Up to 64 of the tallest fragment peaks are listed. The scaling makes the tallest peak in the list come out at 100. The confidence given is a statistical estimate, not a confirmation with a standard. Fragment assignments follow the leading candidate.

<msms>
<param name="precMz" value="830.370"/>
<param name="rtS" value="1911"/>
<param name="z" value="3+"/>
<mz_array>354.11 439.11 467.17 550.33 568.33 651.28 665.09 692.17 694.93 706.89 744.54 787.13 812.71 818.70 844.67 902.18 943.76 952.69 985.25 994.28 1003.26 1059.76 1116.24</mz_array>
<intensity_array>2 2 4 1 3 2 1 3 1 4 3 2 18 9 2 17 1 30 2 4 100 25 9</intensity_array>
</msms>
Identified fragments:
y16²⁺ 844.67
y17²⁺ 902.18
y18²⁺ 952.69
y19²⁺ 1003.26
y20²⁺ 1059.76
y20³⁺ 706.89
y21²⁺ 1116.24
y21³⁺ 744.54
b4-H2O 467.17
b5-H2O 568.33
Matches:
* EEIITTDDEDTSNNNSVSGSHPK, probability 90%
Modifications: none
Cleavages seen: 6 of 22
Precursor neutral mass: 2488.088 Da

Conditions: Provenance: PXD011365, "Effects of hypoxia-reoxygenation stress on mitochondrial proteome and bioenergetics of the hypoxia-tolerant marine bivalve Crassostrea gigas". The material is from Magallana gigas. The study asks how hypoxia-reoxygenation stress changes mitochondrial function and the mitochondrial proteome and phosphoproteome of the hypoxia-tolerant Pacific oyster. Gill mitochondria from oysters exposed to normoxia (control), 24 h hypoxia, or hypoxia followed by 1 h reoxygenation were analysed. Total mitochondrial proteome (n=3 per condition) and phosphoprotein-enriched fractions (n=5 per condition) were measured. Sample conditions: material: gill mitochondria. Digestion of the proteins employed trypsin. Fragment ions were generated by CID. Fragment tolerance: 0.5 m/z.